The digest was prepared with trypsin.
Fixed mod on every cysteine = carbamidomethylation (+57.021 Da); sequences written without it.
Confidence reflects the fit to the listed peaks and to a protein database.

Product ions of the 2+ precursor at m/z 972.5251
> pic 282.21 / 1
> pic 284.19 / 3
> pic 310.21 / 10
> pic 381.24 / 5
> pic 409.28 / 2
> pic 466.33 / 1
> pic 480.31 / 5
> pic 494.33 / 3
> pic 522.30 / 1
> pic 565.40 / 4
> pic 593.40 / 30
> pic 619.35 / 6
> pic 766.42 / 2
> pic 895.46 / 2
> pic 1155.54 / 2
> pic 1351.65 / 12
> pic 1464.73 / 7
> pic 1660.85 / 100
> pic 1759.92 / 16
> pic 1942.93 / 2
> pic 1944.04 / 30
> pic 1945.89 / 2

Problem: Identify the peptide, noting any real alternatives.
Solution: ALVPVLPTEEEFPYAIR
Est. probability: 99%

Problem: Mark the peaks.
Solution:
mz,ion
284.19,b3
310.21,internal LVP
381.24,b4
409.28,internal LVPV
480.31,b5
522.30,y4
565.40,a6
593.40,b6
619.35,y5
766.42,y6
895.46,y7
1351.65,y11
1464.73,y12
1660.85,y14
1759.92,y15
1944.04,prec

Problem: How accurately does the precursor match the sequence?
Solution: Compared with the calculated m/z (972.5275), the error amounts to -2.5 ppm.